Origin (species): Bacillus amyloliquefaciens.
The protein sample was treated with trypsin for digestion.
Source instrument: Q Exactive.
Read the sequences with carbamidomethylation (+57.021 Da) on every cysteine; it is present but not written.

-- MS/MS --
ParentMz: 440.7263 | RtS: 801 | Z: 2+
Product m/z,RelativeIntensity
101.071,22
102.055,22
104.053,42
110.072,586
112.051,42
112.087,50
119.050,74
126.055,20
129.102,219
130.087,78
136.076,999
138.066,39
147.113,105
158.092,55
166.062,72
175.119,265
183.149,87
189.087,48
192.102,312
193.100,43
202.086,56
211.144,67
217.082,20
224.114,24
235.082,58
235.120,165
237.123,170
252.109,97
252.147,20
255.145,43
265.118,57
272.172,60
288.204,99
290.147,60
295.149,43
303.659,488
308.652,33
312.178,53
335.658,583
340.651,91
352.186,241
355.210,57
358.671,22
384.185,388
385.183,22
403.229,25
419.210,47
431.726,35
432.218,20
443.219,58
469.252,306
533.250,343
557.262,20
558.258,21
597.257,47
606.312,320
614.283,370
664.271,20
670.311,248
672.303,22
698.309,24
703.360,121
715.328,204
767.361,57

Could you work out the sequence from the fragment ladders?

The neutral mass is 879.438 Da for the 2+ precursor at m/z 440.7263.

The y-ion series, read from the C-terminus, with a start of 19.018 (water plus a proton):
y1 175.119: +156.101 = R
y2 272.172: +97.053 = P
y3 419.210: +147.038 = M(+15.99)
y4 533.250: +114.040 = N
y5 670.311: +137.061 = H
y6 767.361: +97.050 = P
Difference between MH+ and the last y ion: 113.08 = L/I

LPHNM[+15.9949]PR matches; calculated mass 879.439 Da. Note that the steps do not separate L from I.

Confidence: firm
Peak annotations: 104.053 -> imm M, 110.072 -> imm H, 112.087 -> imm R-NH3, 158.092 -> y1-NH3, 175.119 -> y1, 183.149 -> a2, 211.144 -> b2, 255.145 -> y2-NH3, 272.172 -> y2, 303.659 -> y5-CH4SO^2, 335.658 -> y5^2, 352.186 -> y6-CH4SO^2, 355.210 -> y3-CH4SO, 384.185 -> y6^2, 419.210 -> y3, 431.726 -> precursor-H2O^2, 432.218 -> precursor-NH3^2, 469.252 -> y4-CH4SO, 533.250 -> y4, 606.312 -> y5-CH4SO, 670.311 -> y5, 703.360 -> y6-CH4SO, 767.361 -> y6